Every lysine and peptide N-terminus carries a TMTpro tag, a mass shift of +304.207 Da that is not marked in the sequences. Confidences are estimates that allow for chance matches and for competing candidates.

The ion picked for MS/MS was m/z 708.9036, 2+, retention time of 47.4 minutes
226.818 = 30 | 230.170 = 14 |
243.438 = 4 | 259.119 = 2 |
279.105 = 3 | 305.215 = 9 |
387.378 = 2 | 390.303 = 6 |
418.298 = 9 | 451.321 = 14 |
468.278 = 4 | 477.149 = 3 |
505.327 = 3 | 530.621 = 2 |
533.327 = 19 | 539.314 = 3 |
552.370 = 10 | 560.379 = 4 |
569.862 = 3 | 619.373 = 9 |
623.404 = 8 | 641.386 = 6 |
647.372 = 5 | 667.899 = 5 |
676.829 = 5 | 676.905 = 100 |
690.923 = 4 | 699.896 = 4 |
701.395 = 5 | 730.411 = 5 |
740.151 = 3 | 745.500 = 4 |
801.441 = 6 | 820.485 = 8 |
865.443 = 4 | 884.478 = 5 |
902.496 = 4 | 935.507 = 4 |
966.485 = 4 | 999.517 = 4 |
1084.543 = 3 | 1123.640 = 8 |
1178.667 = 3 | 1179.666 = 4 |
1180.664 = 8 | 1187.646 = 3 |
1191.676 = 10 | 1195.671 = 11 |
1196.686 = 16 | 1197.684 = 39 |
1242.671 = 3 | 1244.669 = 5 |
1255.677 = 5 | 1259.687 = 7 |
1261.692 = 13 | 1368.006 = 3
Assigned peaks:
* 305.22 = tag ion
* 390.30 = a1
* 418.30 = b1
* 451.32 = y1
* 505.33 = a2
* 533.33 = b2
* 552.37 = y2
* 619.37 = a3
* 623.40 = y3
* 647.37 = b3
* 676.91 = p-64(2+)
* 699.90 = p-18(2+)
* 730.41 = b4-64
* 801.44 = b5-64
* 820.49 = y5-64
* 865.44 = b5
* 884.48 = y5
* 902.50 = b6-64
* 935.51 = y6-64
* 966.49 = b6
* 999.52 = y6
Suggested sequence: LDNM[+15.9949]ATK (prob. 99%)
Theoretical neutral mass: 1415.7939 Da
Bonds covered: 6 of 6

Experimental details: Digested with trypsin. The mass spectrometer was Orbitrap Fusion Lumos.